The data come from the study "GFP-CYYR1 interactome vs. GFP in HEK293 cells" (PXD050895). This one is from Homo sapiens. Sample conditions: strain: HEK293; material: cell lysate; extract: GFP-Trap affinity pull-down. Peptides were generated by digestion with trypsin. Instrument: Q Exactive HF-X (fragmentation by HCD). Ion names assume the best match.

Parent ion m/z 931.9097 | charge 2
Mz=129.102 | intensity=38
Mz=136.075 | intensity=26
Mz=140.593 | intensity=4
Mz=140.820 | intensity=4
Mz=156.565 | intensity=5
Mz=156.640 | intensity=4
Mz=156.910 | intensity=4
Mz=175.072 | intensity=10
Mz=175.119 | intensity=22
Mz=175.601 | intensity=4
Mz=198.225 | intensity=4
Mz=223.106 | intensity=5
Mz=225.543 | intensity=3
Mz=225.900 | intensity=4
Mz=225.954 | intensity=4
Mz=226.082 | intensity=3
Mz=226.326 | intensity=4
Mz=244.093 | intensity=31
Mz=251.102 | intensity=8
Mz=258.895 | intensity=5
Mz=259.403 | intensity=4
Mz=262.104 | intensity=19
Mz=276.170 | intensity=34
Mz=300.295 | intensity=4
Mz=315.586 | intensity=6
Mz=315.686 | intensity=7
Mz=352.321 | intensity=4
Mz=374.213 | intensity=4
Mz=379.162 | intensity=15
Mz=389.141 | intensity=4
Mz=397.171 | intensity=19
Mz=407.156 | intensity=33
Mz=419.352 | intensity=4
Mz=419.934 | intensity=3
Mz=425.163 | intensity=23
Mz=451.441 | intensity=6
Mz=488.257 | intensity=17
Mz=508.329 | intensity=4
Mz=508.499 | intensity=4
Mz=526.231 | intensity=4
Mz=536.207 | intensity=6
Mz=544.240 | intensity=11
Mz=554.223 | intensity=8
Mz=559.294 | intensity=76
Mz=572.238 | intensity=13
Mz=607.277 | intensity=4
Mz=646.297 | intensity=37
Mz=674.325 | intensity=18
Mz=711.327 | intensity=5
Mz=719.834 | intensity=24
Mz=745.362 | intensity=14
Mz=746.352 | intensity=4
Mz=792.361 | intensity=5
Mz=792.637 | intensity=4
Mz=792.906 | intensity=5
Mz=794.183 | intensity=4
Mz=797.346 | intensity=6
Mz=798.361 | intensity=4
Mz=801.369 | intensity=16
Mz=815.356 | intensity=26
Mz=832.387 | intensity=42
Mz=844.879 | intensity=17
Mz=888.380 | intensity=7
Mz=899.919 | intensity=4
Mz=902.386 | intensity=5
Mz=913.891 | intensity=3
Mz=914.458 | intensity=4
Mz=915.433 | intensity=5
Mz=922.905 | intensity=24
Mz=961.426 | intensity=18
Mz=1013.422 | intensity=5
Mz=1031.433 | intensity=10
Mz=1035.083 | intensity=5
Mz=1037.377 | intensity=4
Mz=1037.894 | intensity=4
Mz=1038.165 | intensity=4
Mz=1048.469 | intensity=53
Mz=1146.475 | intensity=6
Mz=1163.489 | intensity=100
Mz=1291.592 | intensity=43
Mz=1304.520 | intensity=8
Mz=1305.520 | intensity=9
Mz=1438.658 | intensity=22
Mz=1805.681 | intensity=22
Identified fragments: y1 = 175.119; y3 = 374.213; y5 = 488.257; y6 = 559.294; y7 = 674.325; y8 = 745.362; y9 = 832.387; y10 = 961.426; y11 = 1048.469; y12 = 1163.489; y13 = 1291.592; y13++ = 646.297; y14 = 1438.658; y14++ = 719.834; y15++ = 801.369; y16++ = 844.879; y17++ = 888.380; b2 = 175.072; b3 = 262.104; b4 = 425.163; b5 = 572.238; b7 = 815.356; b8 = 902.386; b9 = 1031.433; b12 = 1304.520; y12-NH3 = 1146.475; y14-NH3++ = 711.327; y15-H2O++ = 792.361; b3-H2O = 244.093; b4-H2O = 407.156; b5-H2O = 554.223; b7-H2O = 797.346; b9-H2O = 1013.422; a4 = 397.171; a5 = 544.240; precursor-H2O++ = 922.905; SY-CO internal = 223.106; SY internal = 251.102; FK internal = 276.170; Imm-Y = 136.075; b12 13C = 1305.520
Possible sequences: {"SSSYFKDSESADAGGAQR": "99%"}
Modified residues: none
Molecular formula: C76H115N23O32
Calculated monoisotopic mass: 1861.8078 Da
Precursor error: -1.6 ppm
Explained intensity: 78%
Bonds covered: 15 of 17
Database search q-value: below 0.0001
Source protein: Sorting nexin-9 (SNX9, Q9Y5X1)
Precursor neutral mass: 1861.805 Da
Order not shown by the fragments: A16-Q17